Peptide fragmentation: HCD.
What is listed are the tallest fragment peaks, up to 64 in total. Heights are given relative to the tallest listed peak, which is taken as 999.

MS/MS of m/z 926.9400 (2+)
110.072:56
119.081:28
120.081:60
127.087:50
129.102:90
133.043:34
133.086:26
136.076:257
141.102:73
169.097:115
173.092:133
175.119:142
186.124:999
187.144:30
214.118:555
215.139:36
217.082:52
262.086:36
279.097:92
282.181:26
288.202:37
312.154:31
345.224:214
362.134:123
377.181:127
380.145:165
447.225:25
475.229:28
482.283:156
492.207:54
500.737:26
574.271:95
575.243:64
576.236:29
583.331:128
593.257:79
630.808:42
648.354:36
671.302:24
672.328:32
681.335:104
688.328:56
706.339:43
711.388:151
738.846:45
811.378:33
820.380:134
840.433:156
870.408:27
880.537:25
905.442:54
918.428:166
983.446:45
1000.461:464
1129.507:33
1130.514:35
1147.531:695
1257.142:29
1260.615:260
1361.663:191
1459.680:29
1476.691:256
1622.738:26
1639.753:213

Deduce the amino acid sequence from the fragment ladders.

With a charge of 2+, the precursor at m/z 926.9400 amounts to 1851.865 Da as a neutral molecule.

y series read C-terminus first; origin at water plus a proton (19.018):
y1 175.119: +156.101 = R
y2 288.202: +113.083 = L/I
y3 345.224: +57.022 = G
y4 482.283: +137.059 = H
y5 583.331: +101.048 = T
y6 711.388: +128.057 = Q
y7 840.433: +129.045 = E
y8 1000.461: +160.028 = C(+57.02)
y9 1147.531: +147.070 = F
y10 1260.615: +113.084 = L/I
y11 1361.663: +101.048 = T
y12 1476.691: +115.028 = D
y13 1639.753: +163.062 = Y
Beyond the last y ion, up to the whole peptide (MH+): 213.12 = a gap (could be G + R, or N + V, in either order)

b series, N-terminal residue first, counted from a proton (1.007):
b2 214.118: +213.111 = a gap (could be G + R, or N + V, in either order)
b3 377.181: +163.063 = Y
b4 492.207: +115.026 = D
b5 593.257: +101.050 = T
b6 706.339: +113.082 = L/I

The steps fix [213.111 Da]YDTLFC[+57.0215]EQTHGLR, where a mass stands for residues that they leave open. L stands for leucine or isoleucine, which have the same mass.

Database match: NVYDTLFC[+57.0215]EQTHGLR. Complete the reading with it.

Gap 213.111 -> NV (213.111)
Whole peptide: calculated 1851.857 Da, measured 1851.865.

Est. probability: 0.99
Assigned peaks:
y1	175.119
y2	288.202
y3	345.224
y4	482.283
y5	583.331
y6	711.388
y7	840.433
y8	1000.461
y8++	500.737
y9	1147.531
y9++	574.271
y10	1260.615
y10++	630.808
y11	1361.663
y11++	681.335
y12	1476.691
y12++	738.846
y13	1639.753
y13++	820.380
b2	214.118
b3	377.181
b4	492.207
b5	593.257
b6	706.339
y9-NH3	1130.514
y11-H2O++	672.328
y13-NH3	1622.738
y13-H2O++	811.378
b5-H2O	575.243
b6-H2O	688.328
a2	186.124
prec-NH3++	918.428
int. TL-CO	187.144
int. TL	215.139
int. DT	217.082
int. YD	279.097
int. YDT-H2O	362.134
int. YDT	380.145
imm. H	110.072
imm. F	120.081
imm. C(cam)	133.043
imm. Y	136.076